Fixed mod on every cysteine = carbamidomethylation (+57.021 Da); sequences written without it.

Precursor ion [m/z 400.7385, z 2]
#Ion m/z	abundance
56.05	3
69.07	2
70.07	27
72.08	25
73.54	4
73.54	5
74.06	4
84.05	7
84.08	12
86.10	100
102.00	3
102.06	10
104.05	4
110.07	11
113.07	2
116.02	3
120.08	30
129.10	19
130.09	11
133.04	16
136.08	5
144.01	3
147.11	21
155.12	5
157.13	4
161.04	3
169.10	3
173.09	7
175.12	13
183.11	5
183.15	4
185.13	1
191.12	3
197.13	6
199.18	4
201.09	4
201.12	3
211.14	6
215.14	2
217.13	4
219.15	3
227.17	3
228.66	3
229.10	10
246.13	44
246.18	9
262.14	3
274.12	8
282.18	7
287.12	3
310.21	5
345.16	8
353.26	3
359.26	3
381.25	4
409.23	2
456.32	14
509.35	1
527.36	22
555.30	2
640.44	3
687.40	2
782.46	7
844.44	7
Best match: CLAPLVK
Confidence: 0.99
Mods: only the fixed ones; Elemental formula: C36H65N9O9S; Precursor mass error: -0.2 ppm; Cleavages seen: 6 of 6; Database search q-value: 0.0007; Taxon: Nematostella vectensis; Neutral mass: 799.462 Da; Order not fixed by the main ion series: none
Identified fragments: immonium P = 70.07, immonium V = 72.08, immonium K-17 = 84.08, immonium L/I = 86.10, y1-18 = 129.10, y1-17 = 130.09, a1 = 133.04, y1 = 147.11, int. LA-28 = 157.13, int. AP = 169.10, int. PL-28 = 183.15, int. LA = 185.13, int. PL = 211.14, y4^2 = 228.66, a2 = 246.13, y2 = 246.18, b2 = 274.12, int. LAP = 282.18, int. PLV = 310.21, b3 = 345.16, y3 = 359.26, int. APLV = 381.25, y4 = 456.32, y5 = 527.36, b5 = 555.30, y6 = 640.44

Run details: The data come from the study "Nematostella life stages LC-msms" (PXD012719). Sample species: Nematostella vectensis. Protease for the digest: trypsin. Which instrument? Q Exactive. These are deconvoluted peaks, so an ion of higher charge, the precursor included, can appear at its 1+ m/z.